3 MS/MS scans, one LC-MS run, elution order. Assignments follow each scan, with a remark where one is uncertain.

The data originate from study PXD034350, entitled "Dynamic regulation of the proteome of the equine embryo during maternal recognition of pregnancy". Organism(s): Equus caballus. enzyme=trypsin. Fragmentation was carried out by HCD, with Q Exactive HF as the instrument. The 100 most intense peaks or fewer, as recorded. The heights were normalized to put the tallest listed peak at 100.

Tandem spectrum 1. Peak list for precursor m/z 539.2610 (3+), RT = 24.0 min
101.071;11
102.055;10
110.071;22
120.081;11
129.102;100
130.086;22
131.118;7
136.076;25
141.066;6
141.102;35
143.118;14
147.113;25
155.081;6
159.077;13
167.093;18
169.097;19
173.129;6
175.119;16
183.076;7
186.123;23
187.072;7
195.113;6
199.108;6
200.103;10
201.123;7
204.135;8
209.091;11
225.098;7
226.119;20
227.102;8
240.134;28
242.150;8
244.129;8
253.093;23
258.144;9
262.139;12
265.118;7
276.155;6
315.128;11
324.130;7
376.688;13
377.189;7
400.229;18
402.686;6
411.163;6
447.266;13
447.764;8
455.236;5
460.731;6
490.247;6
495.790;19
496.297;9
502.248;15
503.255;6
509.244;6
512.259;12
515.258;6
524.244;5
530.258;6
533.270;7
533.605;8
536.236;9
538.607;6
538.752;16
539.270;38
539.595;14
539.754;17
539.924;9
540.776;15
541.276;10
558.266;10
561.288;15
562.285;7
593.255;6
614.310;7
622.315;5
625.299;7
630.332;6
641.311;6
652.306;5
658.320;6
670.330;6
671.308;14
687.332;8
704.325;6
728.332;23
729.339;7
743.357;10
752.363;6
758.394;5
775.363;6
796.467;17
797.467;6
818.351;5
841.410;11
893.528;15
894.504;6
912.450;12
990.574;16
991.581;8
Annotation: [(147.113, "y1+ +K"), (512.259, "y4+ +H[+57.0215]GN"), (728.332, "y6+ +SE"), (841.410, "y7+ +I"), (912.450, "y8+ +A"), (244.129, "b2+ +DK"), (536.236, "b4+ +YE"), (704.325, "b6+ +PA"), (775.363, "b7+ +A"), (129.102, "y1-H2O+"), (130.086, "y1-NH3+"), (226.119, "b2-H2O+"), (227.102, "b2-NH3+"), (240.134, "int PAA"), (411.163, "int SEH[+57.0215]"), (524.244, "int ISEH[+57.0215]"), (102.055, "imm. E"), (110.071, "imm. H"), (136.076, "imm. Y"), (729.339, "y6+ M+1")]
Possible peptides: {"DKYEPAAISEH[+57.0215]GNK": "45%", "DKYEPAAISE[+57.0215]HGNK": "25%", "another sequence or form": "30%"}
Too few site-determining ions to place the modification firmly.

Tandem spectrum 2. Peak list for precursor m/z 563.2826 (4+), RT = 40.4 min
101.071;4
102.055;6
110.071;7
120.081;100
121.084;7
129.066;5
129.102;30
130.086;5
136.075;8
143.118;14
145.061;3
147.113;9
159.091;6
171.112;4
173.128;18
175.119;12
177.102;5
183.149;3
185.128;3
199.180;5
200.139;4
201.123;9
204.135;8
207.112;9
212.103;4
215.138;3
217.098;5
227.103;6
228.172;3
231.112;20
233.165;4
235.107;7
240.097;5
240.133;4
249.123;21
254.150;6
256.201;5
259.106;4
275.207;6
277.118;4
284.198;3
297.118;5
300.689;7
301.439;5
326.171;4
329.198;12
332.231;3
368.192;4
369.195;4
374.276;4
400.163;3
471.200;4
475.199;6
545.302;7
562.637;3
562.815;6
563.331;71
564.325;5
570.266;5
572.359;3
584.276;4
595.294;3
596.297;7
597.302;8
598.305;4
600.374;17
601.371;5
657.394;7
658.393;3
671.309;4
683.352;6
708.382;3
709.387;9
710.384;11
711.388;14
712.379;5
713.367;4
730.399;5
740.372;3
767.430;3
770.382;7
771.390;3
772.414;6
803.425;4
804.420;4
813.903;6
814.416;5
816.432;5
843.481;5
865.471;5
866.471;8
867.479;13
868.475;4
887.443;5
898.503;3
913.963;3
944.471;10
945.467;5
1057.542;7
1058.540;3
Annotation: [(147.113, "y1+ +K"), (275.207, "y2+ +K"), (374.276, "y3+ +V"), (600.374, "y5+ +PE"), (300.689, "y5++"), (772.414, "y6+ +D[+57.0215]"), (887.443, "y7+ +D"), (944.471, "y8+ +G"), (1057.542, "y9+ +L"), (740.372, "y13++"), (813.903, "y14++ +F"), (913.963, "y16++ +SL"), (277.118, "b2+ +EF"), (129.102, "y1-H2O+"), (130.086, "y1-NH3+"), (259.106, "b2-H2O+"), (102.055, "a1+"), (249.123, "a2+"), (284.198, "int AVL"), (326.171, "int PEV"), (400.163, "int FDH"), (471.200, "int FDHA"), (110.071, "imm. H"), (120.081, "imm. F"), (121.084, "imm. F M+1"), (945.467, "y8+ M+1"), (1058.540, "y9+ M+1")]
Possible peptides: {"EFFSLFDHAVLGDD[+57.0215]PEVKK": "35%", "EFFSLFDHAVLGDDPE[+57.0215]VKK": "25%", "EFFSLFDHAVLGD[+57.0215]DPEVKK": "15%", "another sequence or form": "25%"}
Too few site-determining ions to place the modification firmly.

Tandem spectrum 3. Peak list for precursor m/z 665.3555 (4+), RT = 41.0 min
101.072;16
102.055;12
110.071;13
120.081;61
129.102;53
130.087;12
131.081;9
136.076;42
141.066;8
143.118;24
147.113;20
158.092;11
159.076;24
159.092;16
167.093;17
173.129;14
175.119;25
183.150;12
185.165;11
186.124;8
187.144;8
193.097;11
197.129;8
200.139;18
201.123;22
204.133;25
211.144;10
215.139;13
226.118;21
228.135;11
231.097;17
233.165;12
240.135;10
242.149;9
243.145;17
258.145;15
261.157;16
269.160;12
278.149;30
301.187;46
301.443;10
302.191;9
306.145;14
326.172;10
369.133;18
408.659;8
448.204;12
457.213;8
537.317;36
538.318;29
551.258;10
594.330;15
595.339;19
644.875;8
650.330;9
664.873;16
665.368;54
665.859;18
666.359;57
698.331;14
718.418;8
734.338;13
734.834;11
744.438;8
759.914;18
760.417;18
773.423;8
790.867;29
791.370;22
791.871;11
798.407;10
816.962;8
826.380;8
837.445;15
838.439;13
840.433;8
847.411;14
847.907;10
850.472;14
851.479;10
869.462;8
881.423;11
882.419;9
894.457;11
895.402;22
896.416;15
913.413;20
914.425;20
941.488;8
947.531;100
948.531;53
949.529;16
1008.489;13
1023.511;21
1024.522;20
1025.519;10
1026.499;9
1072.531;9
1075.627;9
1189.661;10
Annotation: [(175.119, "y1+ +R"), (850.472, "y7+"), (947.531, "y8+ +P"), (1075.627, "y9+ +K"), (1189.661, "y10+ +N"), (595.339, "y10++"), (644.875, "y11++ +V"), (759.914, "y13++ +TE"), (551.258, "b5+"), (698.331, "b6+ +F"), (826.380, "b7+ +Q"), (913.413, "b8+ +S"), (457.213, "b8++"), (1026.499, "b9+ +L"), (158.092, "y1-NH3+"), (895.402, "b8-H2O+"), (448.204, "b8-H2O++"), (1008.489, "b9-H2O+"), (201.123, "a2+"), (101.072, "imm. Q"), (102.055, "imm. E"), (110.071, "imm. H"), (120.081, "imm. F"), (136.076, "imm. Y"), (760.417, "y13++ M+1"), (851.479, "y7+ M+1"), (948.531, "y8+ M+1"), (949.529, "y8+ M+2")]
Possible peptides: {"DIHQGFQSLLTEVNKPGTQYLLR as its M+1 isotope": "99%"}